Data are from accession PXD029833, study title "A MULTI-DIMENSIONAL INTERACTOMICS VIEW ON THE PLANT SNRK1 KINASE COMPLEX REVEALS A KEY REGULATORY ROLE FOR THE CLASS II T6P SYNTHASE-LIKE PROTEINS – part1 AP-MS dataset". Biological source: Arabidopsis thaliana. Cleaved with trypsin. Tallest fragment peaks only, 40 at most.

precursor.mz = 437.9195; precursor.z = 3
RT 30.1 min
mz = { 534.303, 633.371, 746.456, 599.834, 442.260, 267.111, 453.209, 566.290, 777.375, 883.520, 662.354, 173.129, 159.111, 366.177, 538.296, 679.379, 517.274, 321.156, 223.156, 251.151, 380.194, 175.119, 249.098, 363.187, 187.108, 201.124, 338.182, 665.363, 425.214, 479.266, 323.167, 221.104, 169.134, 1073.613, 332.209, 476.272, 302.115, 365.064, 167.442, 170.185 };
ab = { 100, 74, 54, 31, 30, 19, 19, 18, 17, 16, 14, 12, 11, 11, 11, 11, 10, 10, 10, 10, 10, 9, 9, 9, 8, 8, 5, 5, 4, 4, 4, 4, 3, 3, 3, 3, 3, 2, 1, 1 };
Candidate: LSVEHIVPVYR
ID confidence: 99%
Mods: none | Monoisotopic mass: 1310.7347 Da | Error: +1.5 ppm | Matched intensity: 85% | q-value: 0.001 | Measured neutral mass: 1310.737 Da | Residues whose order the peaks leave open: V3-E4, P8-V9
Matched peaks:
175.119  y1
338.182  y2
534.303  y4
633.371  y5
746.456  y6
883.520  y7
442.260  y7(2+)
599.834  y10(2+)
201.124  b2
566.290  b5
679.379  b6
321.156  y2-17
517.274  y4-17
173.129  a2
538.296  a5
187.108  internal SV
223.156  internal HI-28
249.098  internal EH-18
251.151  internal HI
267.111  internal EH
366.177  internal VEH
380.194  internal EHI
453.209  internal SVEH